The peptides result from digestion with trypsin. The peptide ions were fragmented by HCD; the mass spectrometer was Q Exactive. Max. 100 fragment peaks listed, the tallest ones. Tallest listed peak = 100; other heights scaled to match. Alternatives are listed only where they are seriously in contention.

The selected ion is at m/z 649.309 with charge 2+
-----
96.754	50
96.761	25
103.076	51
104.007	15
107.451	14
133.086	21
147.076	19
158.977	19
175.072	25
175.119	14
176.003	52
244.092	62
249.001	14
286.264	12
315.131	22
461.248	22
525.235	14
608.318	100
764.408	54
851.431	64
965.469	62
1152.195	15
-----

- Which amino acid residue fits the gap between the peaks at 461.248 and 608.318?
  Gap: 147.070 | Match: phenylalanine (F) | Residue mass: 147.068

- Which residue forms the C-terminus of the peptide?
  That is arginine (R).

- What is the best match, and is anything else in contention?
  SSSANSGVFSQAR - almost certain

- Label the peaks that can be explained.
  a2 (147.076), b2 (175.072), y1 (175.119), b3-H2O (244.092), b4-H2O (315.131), y4 (461.248), y5 (608.318), y7 (764.408), y8 (851.431)

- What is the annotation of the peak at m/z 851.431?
  Ion y8 is the peak at m/z 851.431: the last 8 residues (SGVFSQAR), charge 1+.

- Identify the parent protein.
  Aminopeptidase (TRIADDRAFT_63983, B3S0G8, Trichoplax adhaerens), residues 531 to 543.

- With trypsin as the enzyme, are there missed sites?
  Zero missed sites.

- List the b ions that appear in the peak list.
  b2.